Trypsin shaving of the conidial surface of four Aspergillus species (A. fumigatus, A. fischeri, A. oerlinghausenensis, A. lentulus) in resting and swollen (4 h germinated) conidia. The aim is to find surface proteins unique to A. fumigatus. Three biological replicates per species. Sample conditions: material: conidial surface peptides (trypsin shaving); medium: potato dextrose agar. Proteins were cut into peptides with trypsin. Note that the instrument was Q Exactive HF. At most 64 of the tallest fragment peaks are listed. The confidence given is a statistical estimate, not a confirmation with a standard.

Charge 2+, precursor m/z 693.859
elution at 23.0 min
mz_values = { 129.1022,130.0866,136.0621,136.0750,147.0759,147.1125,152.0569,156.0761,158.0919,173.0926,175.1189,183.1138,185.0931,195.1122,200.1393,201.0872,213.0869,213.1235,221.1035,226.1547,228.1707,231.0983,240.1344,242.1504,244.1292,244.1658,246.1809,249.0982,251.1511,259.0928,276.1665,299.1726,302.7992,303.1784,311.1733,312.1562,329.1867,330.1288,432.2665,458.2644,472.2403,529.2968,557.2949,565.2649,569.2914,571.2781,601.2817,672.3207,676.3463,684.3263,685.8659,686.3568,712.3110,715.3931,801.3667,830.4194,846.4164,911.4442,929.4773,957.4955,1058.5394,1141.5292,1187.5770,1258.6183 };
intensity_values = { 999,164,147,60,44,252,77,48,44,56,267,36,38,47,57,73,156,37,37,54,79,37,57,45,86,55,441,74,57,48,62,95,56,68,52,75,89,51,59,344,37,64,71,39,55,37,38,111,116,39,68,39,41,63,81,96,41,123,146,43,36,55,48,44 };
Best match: KAEEVDKEPDVK (0.99)
Molecular formula: C59H99N15O23; Theoretical neutral mass: 1385.7038 Da; Neutral mass: 1385.703 Da
Peak identities:
129.1022  y1-H2O
130.0866  y1-NH3
147.1125  y1
183.1138  b2-NH3
200.1393  b2
228.1707  y2-H2O
246.1809  y2
311.1733  b3-H2O
312.1562  b3-NH3
329.1867  b3
330.1288  internal AEE
458.2644  y4
472.2403  internal EVDK
529.2968  a5
557.2949  b5
569.2914  y5-H2O
571.2781  b10++
672.3207  b6
715.3931  y6
830.4194  y7
911.4442  b8-H2O
929.4773  y8
1058.5394  y9
1141.5292  b10
1187.5770  y10
1258.6183  y11